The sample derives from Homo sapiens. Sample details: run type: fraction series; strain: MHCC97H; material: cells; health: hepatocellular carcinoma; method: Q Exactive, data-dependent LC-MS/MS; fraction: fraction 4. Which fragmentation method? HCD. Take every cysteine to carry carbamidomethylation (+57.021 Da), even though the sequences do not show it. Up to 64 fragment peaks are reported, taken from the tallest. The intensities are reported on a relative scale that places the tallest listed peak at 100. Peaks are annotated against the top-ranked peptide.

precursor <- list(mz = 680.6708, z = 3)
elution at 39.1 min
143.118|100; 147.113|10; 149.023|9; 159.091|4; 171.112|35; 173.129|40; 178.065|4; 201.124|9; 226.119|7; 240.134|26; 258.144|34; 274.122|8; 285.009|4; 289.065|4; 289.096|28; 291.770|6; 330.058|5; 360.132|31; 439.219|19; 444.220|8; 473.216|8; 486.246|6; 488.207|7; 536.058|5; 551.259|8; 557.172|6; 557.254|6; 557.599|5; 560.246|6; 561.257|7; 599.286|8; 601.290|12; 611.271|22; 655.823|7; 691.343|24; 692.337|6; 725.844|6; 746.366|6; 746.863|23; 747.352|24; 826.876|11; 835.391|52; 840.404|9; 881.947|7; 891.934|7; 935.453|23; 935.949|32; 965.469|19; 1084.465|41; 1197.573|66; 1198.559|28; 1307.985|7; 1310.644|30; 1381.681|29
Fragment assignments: 147.11 y1+ +K, 439.22 y3+ +YE, 611.27 y5+ +GD, 840.40 y7+ +TK, 1084.47 y9+ +DE, 1197.57 y10+ +L, 599.29 y10++, 1310.64 y11+ +I, 655.82 y11++, 1381.68 y12+ +A, 691.34 y12++, 835.39 y14++ +CQ, 891.93 y15++ +L, 935.45 y16++ +S, 171.11 b2+ +GI, 258.14 b3+ +S, 746.37 y13-H2O++, 746.86 y13-NH3++, 826.88 y14-NH3++, 240.13 b3-H2O+, 143.12 a2+, 173.13 internal IS-CO, 201.12 internal IS, 274.12 internal LC, 289.10 internal CQ, 360.13 internal CQA, 473.22 internal LCQA, 935.95 y16++ iso1
Potential peptides:
* GISLCQAILDETKGDYEK (0.99)
Molecular formula: C87H142N22O32S
From protein: Annexin A1 (ANXA1, P04083)
Protein's organism: Homo sapiens